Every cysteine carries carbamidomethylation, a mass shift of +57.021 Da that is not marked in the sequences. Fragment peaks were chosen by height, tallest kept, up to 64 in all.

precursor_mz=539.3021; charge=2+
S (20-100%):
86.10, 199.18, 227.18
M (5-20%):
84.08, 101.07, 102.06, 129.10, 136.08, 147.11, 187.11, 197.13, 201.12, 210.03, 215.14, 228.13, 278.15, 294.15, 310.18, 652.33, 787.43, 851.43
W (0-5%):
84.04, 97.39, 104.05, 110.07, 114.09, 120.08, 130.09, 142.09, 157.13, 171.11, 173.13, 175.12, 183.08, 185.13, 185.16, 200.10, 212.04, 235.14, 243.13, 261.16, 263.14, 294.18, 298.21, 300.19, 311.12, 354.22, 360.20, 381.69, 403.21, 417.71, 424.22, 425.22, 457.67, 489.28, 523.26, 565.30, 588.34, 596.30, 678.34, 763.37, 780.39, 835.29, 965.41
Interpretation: ILAQSGTIM(+15.99)K [99%]
Elemental formula: C46H84N12O15S
Calculated monoisotopic mass: 1076.5900 Da
Precursor error: -0.3 ppm
Explained intensity: 66%
Bonds covered: 6 of 9
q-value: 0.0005
Measured neutral mass: 1076.590 Da
Order taken from the database: G6-I8
Annotation: imm. L/I at 86.10, a2 at 199.18, b2 at 227.18, y1-H2O at 129.10, y1 at 147.11, y8 at 851.43, y8-CH4SO at 787.43, internal TI at 215.14, y6 at 652.33, imm. K-NH3 at 84.08, internal TI-H2O at 197.13, imm. Q at 101.07, y2 at 294.15, imm. Q-NH3 at 84.04, y1-NH3 at 130.09, y8-NH3++ at 417.71, y6-CH4SO at 588.34, internal AQ at 200.10, imm. M at 104.05, internal LA-CO at 157.13, y5 at 565.30, y7 at 780.39, y7-NH3 at 763.37, b3 at 298.21, y7-H2O++ at 381.69, internal LA at 185.13

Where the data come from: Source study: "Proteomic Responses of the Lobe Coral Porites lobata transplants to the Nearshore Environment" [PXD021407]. Taxon: Porites lobata. The sample was digested using trypsin. Instrument and fragmentation method: Q Exactive, HCD.